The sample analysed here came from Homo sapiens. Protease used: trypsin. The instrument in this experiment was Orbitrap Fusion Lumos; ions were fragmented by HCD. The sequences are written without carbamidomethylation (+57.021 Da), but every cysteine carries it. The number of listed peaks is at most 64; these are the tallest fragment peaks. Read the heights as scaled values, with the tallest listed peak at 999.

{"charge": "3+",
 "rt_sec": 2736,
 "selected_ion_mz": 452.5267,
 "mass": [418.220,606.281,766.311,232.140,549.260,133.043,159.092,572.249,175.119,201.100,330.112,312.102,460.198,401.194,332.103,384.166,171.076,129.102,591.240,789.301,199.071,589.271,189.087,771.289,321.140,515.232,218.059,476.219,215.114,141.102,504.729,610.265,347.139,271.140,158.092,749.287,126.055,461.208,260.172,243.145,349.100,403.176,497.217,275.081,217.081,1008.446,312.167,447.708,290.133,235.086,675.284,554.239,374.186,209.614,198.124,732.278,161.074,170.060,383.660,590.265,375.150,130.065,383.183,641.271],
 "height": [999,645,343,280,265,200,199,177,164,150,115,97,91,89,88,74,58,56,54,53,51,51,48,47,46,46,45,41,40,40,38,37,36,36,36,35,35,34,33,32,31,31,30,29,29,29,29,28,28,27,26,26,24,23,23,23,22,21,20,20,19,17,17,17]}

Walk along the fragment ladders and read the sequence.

The precursor ion at m/z 452.5267 carries charge 3+, so its neutral mass is 1354.558 Da.

y series, C-terminal end first, starting from the mass of water plus a proton (19.018):
y1 175.119: +156.101 = R
y2 232.140: +57.021 = G
y3 418.220: +186.080 = W
y4 549.260: +131.040 = M
y5 606.281: +57.021 = G
y6 766.311: +160.030 = C(+57.02)
y(n) 1008.446: +242.135 = a gap that may be E + L/I, or K + N (this step gives no order)
Gap between the last y ion and the whole peptide (MH+): 347.12 = residues left unassigned

The b-ion series, read from the N-terminus, with a start of 1.007 (one proton):
b2 217.081: +216.074 = a gap that may be D + T, or E + S (this step gives no order)
b(n) 590.265: +373.184 = residues left unassigned

Across the two ladders, b 217.081 to the complement of y 1008.446: 131.05 = M

Combined: [gap 216.074]M[gap 242.135]CGMWGR. These steps give only the mass of each gap.

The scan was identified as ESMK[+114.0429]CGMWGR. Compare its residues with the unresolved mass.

The gap of 216.074 is ES, calculated 216.075.
The gap of 242.135 is K[+114.0429], calculated 242.138.
Calculated mass 1354.558 Da; observed 1354.558 Da.

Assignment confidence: 99%
Assigned peaks: y3 (418.220), y5 (606.281), y6 (766.311), y2 (232.140), y4 (549.260), C(cam) immonium (133.043), W immonium (159.092), b4-H2O (572.249), y1 (175.119), y3-NH3 2+ (201.100), b3-H2O (330.112), internal K[+114.0429]CG (460.198), y3-NH3 (401.194), internal MK[+114.0429]CG (591.240), b6-H2O (789.301), b2-H2O (199.071), a2 (189.087), internal CG (218.059), y2-NH3 (215.114), y7 2+ (504.729), y1-NH3 (158.092), y6-NH3 (749.287), internal CGM (349.100), internal K[+114.0429]C (403.176), b2 (217.081), y7 (1008.446), internal MK[+114.0429] (374.186), y3 2+ (209.614), b5-H2O (732.278), y6 2+ (383.660), b4 (590.265), y6-NH3 2+ (375.150)